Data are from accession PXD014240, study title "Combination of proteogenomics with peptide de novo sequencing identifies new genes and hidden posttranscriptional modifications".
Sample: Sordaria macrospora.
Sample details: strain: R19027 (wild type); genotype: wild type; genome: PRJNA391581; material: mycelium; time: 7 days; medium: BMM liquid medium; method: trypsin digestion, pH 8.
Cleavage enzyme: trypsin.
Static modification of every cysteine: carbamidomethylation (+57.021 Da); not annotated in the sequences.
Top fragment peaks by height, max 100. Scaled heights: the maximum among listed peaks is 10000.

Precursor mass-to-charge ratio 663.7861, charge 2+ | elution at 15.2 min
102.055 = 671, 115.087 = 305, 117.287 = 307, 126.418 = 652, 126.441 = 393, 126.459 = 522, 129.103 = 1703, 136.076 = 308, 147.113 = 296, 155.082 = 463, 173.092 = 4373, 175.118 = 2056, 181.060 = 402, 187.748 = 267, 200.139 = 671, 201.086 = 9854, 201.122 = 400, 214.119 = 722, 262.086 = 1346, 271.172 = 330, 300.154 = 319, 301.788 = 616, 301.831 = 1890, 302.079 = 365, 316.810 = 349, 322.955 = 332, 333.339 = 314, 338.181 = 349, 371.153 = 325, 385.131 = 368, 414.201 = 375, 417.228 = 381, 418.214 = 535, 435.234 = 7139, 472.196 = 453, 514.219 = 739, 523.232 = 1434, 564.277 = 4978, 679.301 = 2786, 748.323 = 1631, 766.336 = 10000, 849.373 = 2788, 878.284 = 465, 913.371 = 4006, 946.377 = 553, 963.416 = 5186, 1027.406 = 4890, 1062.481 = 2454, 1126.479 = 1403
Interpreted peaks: 175.118 (y(1) +R), 338.181 (y(2) +Y), 435.234 (y(3) +P), 564.277 (y(4) +E), 679.301 (y(5) +D), 766.336 (y(6) +S), 913.371 (y(7) +M(ox)), 1027.406 (y(8) +N), 1126.479 (y(9) +V), 201.086 (b(2) +AE), 300.154 (b(3) +V), 414.201 (b(4) +N), 748.323 (y(6)-18), 849.373 (y(7)-64), 963.416 (y(8)-64), 1062.481 (y(9)-64), 173.092 (a(2)), 214.119 (int(VN)), 262.086 (int(NM(ox))), 102.055 (imm. E), 136.076 (imm. Y)
Assignment: AEVNM(ox)SDEPYR 99%
Mods: oxidation on M5
Monoisotopic mass: 1325.5558 Da
Precursor mass error: +1.4 ppm
Explained intensity: 81%
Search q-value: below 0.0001
Protein match: Uncharacterized protein (SMACR_00871, A0A8S9A7H8)
Protein's organism: Sordaria macrospora
Measured neutral mass: 1325.558 Da
Order taken from the database: A1-E2